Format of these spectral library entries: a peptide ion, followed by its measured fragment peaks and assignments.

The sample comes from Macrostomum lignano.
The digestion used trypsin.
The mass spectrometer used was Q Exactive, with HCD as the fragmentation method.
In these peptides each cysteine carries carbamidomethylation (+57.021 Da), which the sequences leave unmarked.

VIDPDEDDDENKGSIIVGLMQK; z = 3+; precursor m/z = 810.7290
101.071 5 Imm-Q
104.053 5 Imm-M
120.081 6
129.103 14 y1-H2O
130.065 7
136.076 6
143.118 7 int GL-CO
147.113 13 y1
156.077 4
159.092 14
171.113 9 int GL
176.020 8
178.053 6
185.092 8 int DP-CO
185.165 100 a2
194.030 6
201.124 5 int SI
213.087 15 int DP
213.160 32 b2
215.139 8
217.082 2
226.119 3
229.118 5 int ID
239.151 3
240.134 6
244.094 3 int EN
244.108 16
244.166 21
257.161 7 y2-H2O
258.145 13 y2-NH3
260.107 8 int MQ
275.172 10 y2
300.072 3
328.115 7 int DPD
328.187 13 b3
342.130 2 int PDE
357.249 2
406.212 17 y3
457.157 9 int DPDE
510.255 2
519.296 3 y4
572.183 7 int PDEDD
574.301 5
576.318 28 y5
675.387 14 y6
687.210 6 int PDEDDD
701.667 2 y19+++
749.412 5
787.412 2
788.479 9
801.887 4
881.438 3 y16++
901.555 4 y8
945.955 6 y17++
988.585 3 y9
1003.475 2 y18++
1045.608 14 y10
1052.001 17 y19++
1109.509 9 y20++
1109.686 2
1118.579 2
1136.588 8
1263.604 7
1287.739 2 y12
Posterior probability: 99%

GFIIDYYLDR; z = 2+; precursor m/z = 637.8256
101.071 6
110.071 9
111.081 5
112.087 6 Imm-R-NH3
115.021 5
116.071 5
120.081 79 Imm-F
123.989 5
129.102 16
133.086 9
134.993 8
136.076 31 Imm-Y
137.096 6
143.118 9
153.004 6
158.092 8 y1-NH3
159.091 7
160.043 18
175.119 96 y1
176.020 16
177.102 94 a2
178.053 86
187.144 9
191.118 5
194.030 8
197.128 6
199.180 37 int II-CO
201.123 7 int ID-CO
205.097 84 b2
210.025 96
212.021 6
212.041 6
215.139 8
219.112 9
227.175 9 int II
229.119 8 int ID
233.164 7
235.169 29
253.180 22
264.195 5
265.179 5
273.118 7 y2-NH3
273.159 9
279.097 7 int DY
282.206 78
290.145 12 y2
302.149 8
318.181 42 b3
320.160 6
327.132 8 int YY
339.227 46
342.201 9 int IID
386.203 8 y3-NH3
392.180 9 int IDY
403.230 9 y3
442.162 10 int DYY
555.244 5 int IDYY
566.292 21 y4
694.295 20
729.356 81 y5
841.364 8
844.382 100 y6
957.466 83 y7
1070.553 19 y8
Posterior probability: 99%

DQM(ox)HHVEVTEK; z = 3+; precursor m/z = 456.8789
101.072 12 Imm-Q
102.056 28 Imm-E
110.072 52 Imm-H
112.051 100
113.048 4
115.087 8
129.066 13
129.103 96 y1-H2O
130.087 55 y1-NH3
133.043 10
133.061 31
136.062 45
136.076 7
141.102 4
143.118 3
147.113 48 y1
155.081 3
169.098 4
175.119 21
183.113 6
192.077 20
201.124 8
203.103 6
208.694 54
208.707 19
216.088 9
218.151 4
221.104 9
226.082 4 b2-H2O
226.155 4
227.066 4 b2-NH3
229.119 8
231.098 3
240.135 19
244.093 14 b2
244.166 6
258.145 22 y2-H2O
272.172 3
276.156 14 y2
290.054 3
311.172 4
312.156 3
332.075 8
341.219 13
377.203 13 y3
386.241 7
391.529 9
409.864 3
415.184 3
421.225 8 y7++
447.183 11 b7++
469.264 3
476.271 11 y4
483.263 10
489.755 9 y8++
496.718 7 b8++
531.274 6 y9-CH4SO++
533.786 4
547.784 13
563.271 3 y9++
605.314 11 y5
612.307 4
704.384 7 y6
841.443 9 y7
Posterior probability: 99%

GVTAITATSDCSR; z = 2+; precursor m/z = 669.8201
101.071 3
103.022 3
110.072 3
115.021 4
118.032 2
120.081 2
123.989 2
129.102 14 a2
131.081 2
134.027 3
134.993 3
136.076 7
141.066 2
141.102 8
143.118 2
144.048 5
147.113 2
155.081 2
157.097 3 b2
159.076 3
160.043 12
162.058 2
169.097 4
173.092 4
175.119 4 y1
176.020 7
178.053 100
179.037 3
180.049 4
183.113 2
186.124 2
192.014 2
194.030 3
199.108 2
199.180 5
200.139 3
204.134 3
210.025 41
211.009 5
212.021 3
212.041 2
227.102 2
240.134 9 b3-H2O
246.079 2
258.145 6 b3
262.056 3
283.176 2
311.171 9 b4-H2O
329.181 5 b4
359.028 2
361.025 2
367.196 2
422.181 4 y3
528.325 2
624.239 2 y5
650.901 2
723.935 5
725.287 5 y6
796.324 7 y7
806.365 3
879.361 2 y8-H2O
897.372 17 y8
1010.454 5 y9
1081.489 2 y10
Posterior probability: 99%